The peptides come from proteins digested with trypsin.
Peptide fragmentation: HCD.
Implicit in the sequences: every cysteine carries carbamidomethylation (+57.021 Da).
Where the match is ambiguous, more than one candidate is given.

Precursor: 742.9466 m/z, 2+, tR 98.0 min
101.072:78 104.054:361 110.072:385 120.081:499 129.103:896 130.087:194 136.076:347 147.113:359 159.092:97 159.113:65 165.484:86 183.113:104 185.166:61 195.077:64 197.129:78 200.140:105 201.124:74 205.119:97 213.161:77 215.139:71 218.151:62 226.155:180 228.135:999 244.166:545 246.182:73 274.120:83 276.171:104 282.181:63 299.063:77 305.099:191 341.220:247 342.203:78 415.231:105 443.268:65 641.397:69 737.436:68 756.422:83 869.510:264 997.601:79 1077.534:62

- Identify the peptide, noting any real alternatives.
  #1 LNLFKLDLLGNPK 99%

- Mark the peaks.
  147.113 (y1), 244.166 (y2), 415.231 (y4), 641.397 (y6), 756.422 (y7), 869.510 (y8), 997.601 (y9), 228.135 (b2), 341.220 (b3), 129.103 (y1-H2O), 130.087 (y1-NH3), 226.155 (y2-H2O), 200.140 (a2), 276.171 (int. FK), 342.203 (int. LDL), 120.081 (immonium F)

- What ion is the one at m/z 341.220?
  m/z 341.220 is due to b3, that is, the first 3 residues (LNL), charge 1+.

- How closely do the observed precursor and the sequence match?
  Calc. m/z 742.9454, error +1.6 ppm.

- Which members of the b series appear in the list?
  b2 and b3.

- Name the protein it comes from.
  Carboxylesterase 1D (Ces1d, Q8VCT4), residues 300 to 312.